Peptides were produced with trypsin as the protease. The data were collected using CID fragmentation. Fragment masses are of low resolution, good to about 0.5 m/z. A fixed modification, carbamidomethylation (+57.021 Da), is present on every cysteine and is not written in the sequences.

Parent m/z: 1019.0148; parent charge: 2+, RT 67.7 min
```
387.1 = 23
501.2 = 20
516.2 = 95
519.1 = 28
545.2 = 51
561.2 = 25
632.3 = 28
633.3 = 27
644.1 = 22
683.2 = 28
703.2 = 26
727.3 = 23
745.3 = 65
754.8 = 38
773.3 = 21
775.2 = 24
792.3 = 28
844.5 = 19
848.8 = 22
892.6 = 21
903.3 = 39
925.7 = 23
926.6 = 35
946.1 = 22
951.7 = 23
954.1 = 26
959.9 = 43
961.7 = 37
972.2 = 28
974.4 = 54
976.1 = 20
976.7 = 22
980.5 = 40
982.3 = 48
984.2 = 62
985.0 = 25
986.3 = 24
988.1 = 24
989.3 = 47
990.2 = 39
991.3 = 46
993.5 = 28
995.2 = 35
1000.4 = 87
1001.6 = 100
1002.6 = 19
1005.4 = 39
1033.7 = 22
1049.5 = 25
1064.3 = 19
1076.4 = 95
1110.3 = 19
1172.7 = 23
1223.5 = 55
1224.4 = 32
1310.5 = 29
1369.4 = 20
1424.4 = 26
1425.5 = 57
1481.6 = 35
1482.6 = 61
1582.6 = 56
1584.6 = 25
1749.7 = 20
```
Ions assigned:
m/z 545.2: y4
m/z 644.1: y5 +V
m/z 773.3: y6 +E
m/z 989.3: y8 +SE
m/z 1076.4: y9 +S
m/z 1223.5: y10 +F
m/z 1310.5: y11 +S
m/z 1424.4: y13 +GG
m/z 1481.6: y14 +G
m/z 1582.6: y15 +T
m/z 727.3: b8
m/z 1749.7: b17
m/z 972.2: y8-17
m/z 1224.4: y10 M+1
First choice: IIDITGGGSFSSEEVQELR (confidence 0.99)
PTMs: none
Calculated mass: 2036.0062 Da
Error: +4.3 ppm
Matched intensity: 24%
Bond coverage: 11 of 18
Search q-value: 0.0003
Neutral mass: 2036.015 Da